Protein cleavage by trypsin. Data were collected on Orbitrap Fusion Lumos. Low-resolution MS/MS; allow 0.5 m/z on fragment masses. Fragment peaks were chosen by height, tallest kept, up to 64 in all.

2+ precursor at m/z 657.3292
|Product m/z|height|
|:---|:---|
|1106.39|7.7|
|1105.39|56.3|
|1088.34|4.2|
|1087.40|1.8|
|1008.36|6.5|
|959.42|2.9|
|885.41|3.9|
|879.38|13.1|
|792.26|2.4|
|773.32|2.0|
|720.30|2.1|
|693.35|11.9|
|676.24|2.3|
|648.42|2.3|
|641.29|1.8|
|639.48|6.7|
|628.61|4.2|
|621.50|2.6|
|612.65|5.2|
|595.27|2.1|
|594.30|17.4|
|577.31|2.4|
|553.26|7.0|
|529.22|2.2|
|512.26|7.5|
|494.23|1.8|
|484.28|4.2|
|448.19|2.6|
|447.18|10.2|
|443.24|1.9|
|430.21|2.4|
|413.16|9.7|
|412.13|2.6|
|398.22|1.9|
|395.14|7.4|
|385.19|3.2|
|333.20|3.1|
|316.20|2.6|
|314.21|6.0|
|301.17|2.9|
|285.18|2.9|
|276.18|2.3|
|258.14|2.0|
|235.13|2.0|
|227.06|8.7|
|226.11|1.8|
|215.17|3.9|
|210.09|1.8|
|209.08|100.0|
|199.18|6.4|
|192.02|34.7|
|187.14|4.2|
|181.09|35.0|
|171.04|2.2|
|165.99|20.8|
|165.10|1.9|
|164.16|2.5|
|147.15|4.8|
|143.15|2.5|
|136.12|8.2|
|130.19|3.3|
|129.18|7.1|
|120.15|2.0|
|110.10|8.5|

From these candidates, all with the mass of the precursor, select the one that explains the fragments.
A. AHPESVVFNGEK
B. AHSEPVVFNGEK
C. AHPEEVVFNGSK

Option A. The matched b and y ions number 14 for A, 12 for B and 8 for C.

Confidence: high, 99%
Matched peaks: 209.08 is b2; 1105.39 is y10; 181.09 is a2; 594.30 is y5; 879.38 is y8; 693.35 is y6; 447.18 is y4; 110.10 is immonium H; 1106.39 is y10 M+1; 553.26 is y10^2; 147.15 is y1; 333.20 is y3; 316.20 is y3-NH3; 448.19 is y4 M+1; 577.31 is y5-NH3; 430.21 is y4-NH3; 276.18 is y2; 676.24 is y6-NH3; 648.42 is parent-H2O^2; 595.27 is y5 M+1; 720.30 is b7; 120.15 is immonium F; 258.14 is y2-H2O